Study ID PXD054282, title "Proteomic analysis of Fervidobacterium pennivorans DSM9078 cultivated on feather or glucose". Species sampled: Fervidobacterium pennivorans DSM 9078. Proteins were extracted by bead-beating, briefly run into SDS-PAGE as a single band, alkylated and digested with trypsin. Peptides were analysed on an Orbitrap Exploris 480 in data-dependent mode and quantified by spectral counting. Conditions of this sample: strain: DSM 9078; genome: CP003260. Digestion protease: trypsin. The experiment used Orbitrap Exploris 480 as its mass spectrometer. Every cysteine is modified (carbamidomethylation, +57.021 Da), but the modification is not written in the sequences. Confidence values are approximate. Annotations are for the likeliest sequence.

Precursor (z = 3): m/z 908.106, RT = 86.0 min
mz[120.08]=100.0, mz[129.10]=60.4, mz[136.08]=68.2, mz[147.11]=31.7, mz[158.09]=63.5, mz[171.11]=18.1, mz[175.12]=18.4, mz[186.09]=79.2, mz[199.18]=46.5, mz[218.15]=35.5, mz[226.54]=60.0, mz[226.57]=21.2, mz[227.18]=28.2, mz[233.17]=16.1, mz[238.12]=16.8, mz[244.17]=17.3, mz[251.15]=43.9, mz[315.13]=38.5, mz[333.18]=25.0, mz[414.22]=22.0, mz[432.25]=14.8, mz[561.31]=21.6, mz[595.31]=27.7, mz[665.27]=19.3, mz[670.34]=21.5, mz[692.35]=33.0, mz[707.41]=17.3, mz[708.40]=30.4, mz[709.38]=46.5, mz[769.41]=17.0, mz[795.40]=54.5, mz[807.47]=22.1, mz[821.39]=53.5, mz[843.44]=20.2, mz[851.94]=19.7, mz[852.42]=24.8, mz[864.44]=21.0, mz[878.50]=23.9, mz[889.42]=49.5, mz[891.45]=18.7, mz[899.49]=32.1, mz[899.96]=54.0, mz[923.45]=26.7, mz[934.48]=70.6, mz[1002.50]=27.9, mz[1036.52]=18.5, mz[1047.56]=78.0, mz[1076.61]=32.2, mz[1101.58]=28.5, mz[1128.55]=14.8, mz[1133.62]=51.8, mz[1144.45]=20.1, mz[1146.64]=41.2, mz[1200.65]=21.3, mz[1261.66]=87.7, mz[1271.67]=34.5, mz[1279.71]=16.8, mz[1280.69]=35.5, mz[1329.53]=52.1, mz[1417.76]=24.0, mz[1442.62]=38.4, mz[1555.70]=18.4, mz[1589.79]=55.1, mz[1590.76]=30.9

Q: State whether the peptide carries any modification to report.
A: Yes, it is modified: deamidation on N23.

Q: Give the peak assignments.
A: y1 at 147.11, y2 at 218.15, y3 at 333.18, y4 at 432.25, y5 at 595.31, y6 at 708.40, y7 at 807.47, y8 at 878.50, y10 at 1076.61, y11 at 1133.62, y12 at 1280.69, b2 at 186.09, b3 at 315.13, b10 at 1144.45, b12 at 1329.53, b12++ at 665.27, b13 at 1442.62, y1-H2O at 129.10, a2 at 158.09, immonium F at 120.08, immonium Y at 136.08

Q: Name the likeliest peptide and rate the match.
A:
- NAEYDLEGHDNALFGPTAVLYVN(deam)AK - very high, 99%

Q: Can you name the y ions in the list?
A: y1, y2, y3, y4, y5, y6, y7, y8, y10, y11 and y12.

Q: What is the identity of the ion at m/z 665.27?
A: m/z 665.27: b12++, the first 12 residues (NAEYDLEGHDNA), charge 2+.

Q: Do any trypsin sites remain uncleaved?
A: Zero.

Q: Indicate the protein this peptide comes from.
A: Large ribosomal subunit protein uL10 (rplJ, H9UF11), residues 68 to 92.